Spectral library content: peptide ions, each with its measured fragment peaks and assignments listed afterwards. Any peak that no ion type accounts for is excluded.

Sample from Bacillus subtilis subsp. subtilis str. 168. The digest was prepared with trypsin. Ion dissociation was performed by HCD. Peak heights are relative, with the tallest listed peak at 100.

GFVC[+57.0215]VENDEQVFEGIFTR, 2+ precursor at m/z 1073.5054
158.092 5 y1-NH3
175.119 24 y1
177.103 36 a2
205.098 43 b2
232.112 53 int. VC[+57.0215]-CO
259.143 13 y2-NH3
260.107 42 int. VC[+57.0215]
276.168 23 y2
304.166 41 b3
359.175 5 int. VC[+57.0215]V
389.148 14 int. C[+57.0215]VE
406.208 4 y3-NH3
423.236 70 y3
436.200 7 a4
464.196 27 b4
535.271 4 a5
563.263 7 b5
593.342 61 y5
722.382 34 y6
869.452 86 y7
968.521 44 y8
1096.577 38 y9
1207.613 4 y10-H2O
1225.628 53 y10
1340.650 37 y11
1437.661 5 y12-NH3
1454.687 57 y12
1565.707 13 y13-H2O
1566.700 16 y13-NH3
1583.733 100 y13
1682.814 41 y14
1842.814 27 y15
Probability: 99%